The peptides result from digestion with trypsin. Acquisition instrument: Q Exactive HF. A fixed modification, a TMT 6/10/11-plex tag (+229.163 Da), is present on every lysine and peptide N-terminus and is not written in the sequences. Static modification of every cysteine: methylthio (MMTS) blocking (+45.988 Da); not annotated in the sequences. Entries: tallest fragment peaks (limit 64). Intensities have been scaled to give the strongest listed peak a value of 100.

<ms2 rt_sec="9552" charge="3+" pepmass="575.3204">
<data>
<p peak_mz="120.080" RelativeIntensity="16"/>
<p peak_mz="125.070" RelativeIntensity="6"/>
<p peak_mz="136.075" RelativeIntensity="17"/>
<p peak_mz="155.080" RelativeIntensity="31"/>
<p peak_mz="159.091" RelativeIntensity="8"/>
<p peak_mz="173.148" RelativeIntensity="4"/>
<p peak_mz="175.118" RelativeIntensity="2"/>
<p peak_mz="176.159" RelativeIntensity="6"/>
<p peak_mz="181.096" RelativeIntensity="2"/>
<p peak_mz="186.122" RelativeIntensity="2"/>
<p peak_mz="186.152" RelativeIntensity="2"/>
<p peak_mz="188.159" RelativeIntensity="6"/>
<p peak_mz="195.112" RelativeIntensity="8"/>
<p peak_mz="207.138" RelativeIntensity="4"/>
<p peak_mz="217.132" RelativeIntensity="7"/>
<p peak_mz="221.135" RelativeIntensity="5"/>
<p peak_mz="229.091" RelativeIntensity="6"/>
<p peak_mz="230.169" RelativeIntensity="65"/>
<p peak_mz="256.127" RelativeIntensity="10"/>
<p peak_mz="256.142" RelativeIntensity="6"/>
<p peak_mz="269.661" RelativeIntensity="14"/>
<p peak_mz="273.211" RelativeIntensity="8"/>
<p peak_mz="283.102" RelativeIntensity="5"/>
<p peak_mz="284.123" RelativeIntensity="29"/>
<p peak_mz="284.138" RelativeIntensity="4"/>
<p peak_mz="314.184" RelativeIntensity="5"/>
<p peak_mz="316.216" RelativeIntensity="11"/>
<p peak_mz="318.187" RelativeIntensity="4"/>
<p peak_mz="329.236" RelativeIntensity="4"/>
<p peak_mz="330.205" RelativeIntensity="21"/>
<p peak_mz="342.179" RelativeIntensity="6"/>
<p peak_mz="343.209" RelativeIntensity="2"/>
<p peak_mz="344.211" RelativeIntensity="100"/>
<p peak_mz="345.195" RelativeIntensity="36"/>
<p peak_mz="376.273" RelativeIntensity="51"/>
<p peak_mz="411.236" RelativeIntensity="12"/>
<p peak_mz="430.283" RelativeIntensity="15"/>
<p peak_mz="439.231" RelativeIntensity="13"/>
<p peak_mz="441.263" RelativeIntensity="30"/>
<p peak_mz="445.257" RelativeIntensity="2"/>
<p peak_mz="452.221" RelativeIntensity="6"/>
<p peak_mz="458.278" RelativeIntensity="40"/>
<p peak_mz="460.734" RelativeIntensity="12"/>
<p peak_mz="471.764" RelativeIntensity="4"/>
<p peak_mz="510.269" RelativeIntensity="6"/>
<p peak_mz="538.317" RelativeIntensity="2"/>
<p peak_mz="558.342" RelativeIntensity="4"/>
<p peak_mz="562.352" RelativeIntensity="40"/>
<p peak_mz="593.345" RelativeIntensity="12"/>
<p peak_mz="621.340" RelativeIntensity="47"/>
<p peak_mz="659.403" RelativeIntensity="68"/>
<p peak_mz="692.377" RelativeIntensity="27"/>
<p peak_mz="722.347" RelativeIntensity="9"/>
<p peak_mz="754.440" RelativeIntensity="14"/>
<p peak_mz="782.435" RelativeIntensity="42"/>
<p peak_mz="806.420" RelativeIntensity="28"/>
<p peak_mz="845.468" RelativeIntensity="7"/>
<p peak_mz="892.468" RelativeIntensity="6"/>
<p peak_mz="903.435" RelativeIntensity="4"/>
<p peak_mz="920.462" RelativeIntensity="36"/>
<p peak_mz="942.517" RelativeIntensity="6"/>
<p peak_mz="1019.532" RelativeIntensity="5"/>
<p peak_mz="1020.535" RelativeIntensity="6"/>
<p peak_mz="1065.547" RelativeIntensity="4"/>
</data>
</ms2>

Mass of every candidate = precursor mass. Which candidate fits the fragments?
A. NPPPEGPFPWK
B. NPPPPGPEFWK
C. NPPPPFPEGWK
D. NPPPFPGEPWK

Choice D (NPPPFPGEPWK). Matching b and y ions: 8 for A, 5 for B, 6 for C and 12 for D.

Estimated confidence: very high, 99%
Fragment matches:
- 120.080: imm(F)
- 159.091: imm(W)
- 230.169: cleaved tag
- 284.123: internal PGE
- 316.216: a1
- 330.205: y3^2
- 342.179: internal PPF
- 344.211: b1
- 376.273: y1
- 439.231: internal PPPF
- 441.263: b2
- 471.764: y6^2
- 538.317: b3
- 562.352: y2
- 659.403: y3
- 754.440: a5
- 782.435: b5
- 845.468: y5
- 942.517: y6
- 1065.547: b8